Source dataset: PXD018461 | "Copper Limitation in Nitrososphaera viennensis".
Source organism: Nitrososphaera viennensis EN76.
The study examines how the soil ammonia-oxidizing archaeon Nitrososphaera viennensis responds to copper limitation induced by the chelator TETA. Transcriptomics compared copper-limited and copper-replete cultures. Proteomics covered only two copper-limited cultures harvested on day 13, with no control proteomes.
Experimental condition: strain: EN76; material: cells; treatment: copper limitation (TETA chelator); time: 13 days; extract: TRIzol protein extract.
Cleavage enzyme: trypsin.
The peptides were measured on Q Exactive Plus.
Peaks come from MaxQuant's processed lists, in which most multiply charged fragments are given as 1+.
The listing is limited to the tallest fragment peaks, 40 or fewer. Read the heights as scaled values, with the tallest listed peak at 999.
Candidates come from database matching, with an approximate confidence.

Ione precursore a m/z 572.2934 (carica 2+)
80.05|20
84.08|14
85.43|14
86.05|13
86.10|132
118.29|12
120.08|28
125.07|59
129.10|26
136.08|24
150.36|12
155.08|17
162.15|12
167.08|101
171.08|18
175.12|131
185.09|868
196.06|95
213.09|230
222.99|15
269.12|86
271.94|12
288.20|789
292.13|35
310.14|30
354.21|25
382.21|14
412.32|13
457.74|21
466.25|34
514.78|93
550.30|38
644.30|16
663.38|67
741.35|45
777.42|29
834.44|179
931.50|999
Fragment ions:
175.12  y1 +R
288.20  y2 +I
550.30  y4 +FD
663.38  y5 +I
777.42  y6 +N
834.44  y7 +G
931.50  y8 +P
466.25  y8 2+
514.78  y9 2+ +P
213.09  b2 +DP
310.14  b3 +P
741.35  b7
457.74  y8-NH3 2+
292.13  b3-H2O
185.09  a2
155.08  int(PG)
269.12  int(PGN)
644.30  int(PGNIFD)
86.10  Imm-L/I
120.08  Imm-F
Putative peptide: DPPGNIFDIR
Certainty: 99%
Mods: none | Molecular formula: C51H78N14O16 | Calculated mass: 1142.5720 Da | Precursor mass error: +0.2 ppm | Protein: Ammonia monooxygenase subunit B (amoB, A0A060HVN7) | Order not fixed by the main ion series: none